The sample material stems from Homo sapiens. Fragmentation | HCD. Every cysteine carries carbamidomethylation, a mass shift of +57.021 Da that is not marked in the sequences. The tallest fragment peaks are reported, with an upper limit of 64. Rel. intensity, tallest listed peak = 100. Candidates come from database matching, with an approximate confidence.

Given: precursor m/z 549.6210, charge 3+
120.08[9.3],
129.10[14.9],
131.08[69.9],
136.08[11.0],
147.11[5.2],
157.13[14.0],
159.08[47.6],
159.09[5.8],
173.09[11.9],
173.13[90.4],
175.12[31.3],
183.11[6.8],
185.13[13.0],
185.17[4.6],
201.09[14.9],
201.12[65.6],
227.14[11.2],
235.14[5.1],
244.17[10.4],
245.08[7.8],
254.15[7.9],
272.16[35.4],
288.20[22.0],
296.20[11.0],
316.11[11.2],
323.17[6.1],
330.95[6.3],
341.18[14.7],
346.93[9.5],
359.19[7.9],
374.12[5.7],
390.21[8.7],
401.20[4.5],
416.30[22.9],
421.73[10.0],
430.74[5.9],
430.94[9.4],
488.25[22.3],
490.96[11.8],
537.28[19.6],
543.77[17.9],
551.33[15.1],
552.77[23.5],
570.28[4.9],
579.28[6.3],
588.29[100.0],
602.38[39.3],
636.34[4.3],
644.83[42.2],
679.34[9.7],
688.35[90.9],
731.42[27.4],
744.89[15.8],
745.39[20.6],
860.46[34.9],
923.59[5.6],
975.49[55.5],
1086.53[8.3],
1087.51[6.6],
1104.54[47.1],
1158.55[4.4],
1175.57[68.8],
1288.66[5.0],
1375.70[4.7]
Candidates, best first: {"SAISLAEDEEWKRI": "weak, 50%", "SAISIAEDEEWKRL": "weak, 50%"}
The I/L forms fit the peaks equally well.
Precursor neutral mass: 1645.841 Da
Fragment assignments, assuming the first:
120.08[9.3] (n/a),
129.10[14.9] (n/a),
131.08[69.9] (a2+),
136.08[11.0] (n/a),
147.11[5.2] (n/a),
157.13[14.0] (int AI-CO),
159.08[47.6] (b2+),
159.09[5.8] (Imm-W),
173.09[11.9] (int AE-CO),
173.13[90.4] (int IS-CO),
175.12[31.3] (n/a),
183.11[6.8] (int IS-H2O),
185.13[13.0] (int AI),
185.17[4.6] (n/a),
201.09[14.9] (int AE),
201.12[65.6] (int IS),
227.14[11.2] (n/a),
235.14[5.1] (n/a),
244.17[10.4] (a3+),
245.08[7.8] (int ED),
254.15[7.9] (b3-H2O+),
272.16[35.4] (b3+),
288.20[22.0] (y2+),
296.20[11.0] (n/a),
316.11[11.2] (int AED),
323.17[6.1] (n/a),
330.95[6.3] (n/a),
341.18[14.7] (b4-H2O+),
346.93[9.5] (n/a),
359.19[7.9] (b4+),
374.12[5.7] (int EDE),
390.21[8.7] (n/a),
401.20[4.5] (int SLAE),
416.30[22.9] (y3+),
421.73[10.0] (y6-H2O++),
430.74[5.9] (y6++),
430.94[9.4] (n/a),
488.25[22.3] (y7++),
490.96[11.8] (n/a),
537.28[19.6] (n/a),
543.77[17.9] (y8-H2O++),
551.33[15.1] (n/a),
552.77[23.5] (y8++),
570.28[4.9] (n/a),
579.28[6.3] (y9-H2O++),
588.29[100.0] (y9++),
602.38[39.3] (y4+),
636.34[4.3] (n/a),
644.83[42.2] (y10++),
679.34[9.7] (y11-H2O++),
688.35[90.9] (y11++),
731.42[27.4] (y5+),
744.89[15.8] (y12++),
745.39[20.6] (y12++ isotope),
860.46[34.9] (y6+),
923.59[5.6] (n/a),
975.49[55.5] (y7+),
1086.53[8.3] (y8-H2O+),
1087.51[6.6] (y8-NH3+),
1104.54[47.1] (y8+),
1158.55[4.4] (y9-NH3+),
1175.57[68.8] (y9+),
1288.66[5.0] (y10+),
1375.70[4.7] (y11+)